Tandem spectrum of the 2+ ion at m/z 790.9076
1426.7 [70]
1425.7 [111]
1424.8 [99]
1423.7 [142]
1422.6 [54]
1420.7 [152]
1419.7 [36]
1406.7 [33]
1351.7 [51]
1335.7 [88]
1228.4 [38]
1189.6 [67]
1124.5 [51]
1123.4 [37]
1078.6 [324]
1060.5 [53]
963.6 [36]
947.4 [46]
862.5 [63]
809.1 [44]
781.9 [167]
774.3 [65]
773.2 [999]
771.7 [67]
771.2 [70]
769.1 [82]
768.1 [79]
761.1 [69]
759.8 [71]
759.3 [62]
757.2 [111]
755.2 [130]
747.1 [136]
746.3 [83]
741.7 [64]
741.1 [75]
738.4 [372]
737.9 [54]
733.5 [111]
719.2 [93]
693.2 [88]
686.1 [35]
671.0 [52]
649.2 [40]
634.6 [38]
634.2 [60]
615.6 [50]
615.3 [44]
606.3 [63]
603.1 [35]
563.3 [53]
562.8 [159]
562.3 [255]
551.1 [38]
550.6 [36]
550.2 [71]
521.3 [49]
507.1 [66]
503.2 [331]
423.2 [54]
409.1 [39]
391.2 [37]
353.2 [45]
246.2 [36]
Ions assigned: 246.2 [y(2)+], 503.2 [y(5)+], 719.2 [y(7)+], 947.4 [y(9)+], 1189.6 [y(11)+], 521.3 [b(2)+], 733.5 [b(4)+], 862.5 [b(5)+], 963.6 [b(6)+], 1078.6 [b(7)+], 1335.7 [b(10)+], 1406.7 [b(11)+], 606.3 [a(3)+], 781.9 [p-H2O++]
Assignment: (tmtpro)-SEIVETDAGEAR
Assignment confidence: 99%
Close rivals: n/a
PTMs: a TMTpro tag on the N-terminus
Elemental formula: C59[13C]7H110N16[15N]2O26
Calculated monoisotopic mass: 1579.8014 Da
Backbone bonds with an ion: 9 of 11
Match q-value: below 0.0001
Source protein: Esterase/lipase/thioesterase family active site (KY5_5341, A0A291QF70)
Position in protein: 4-15
Observed mass: 1579.801 Da
Residues whose order the peaks leave open: A8-E10

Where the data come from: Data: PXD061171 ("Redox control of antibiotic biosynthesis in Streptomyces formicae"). Taxonomy: Streptomyces formicae. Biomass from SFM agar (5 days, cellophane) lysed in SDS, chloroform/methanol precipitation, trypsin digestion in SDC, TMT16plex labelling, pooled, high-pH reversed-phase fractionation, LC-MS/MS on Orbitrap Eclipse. Sample details: material: whole-cell biomass; medium: SFM agar; time: 5 days growth. Proteins were subjected to digestion with trypsin. Note that the data were acquired on Orbitrap Eclipse with CID fragmentation. The fragment scans are low resolution (about ±0.5 m/z).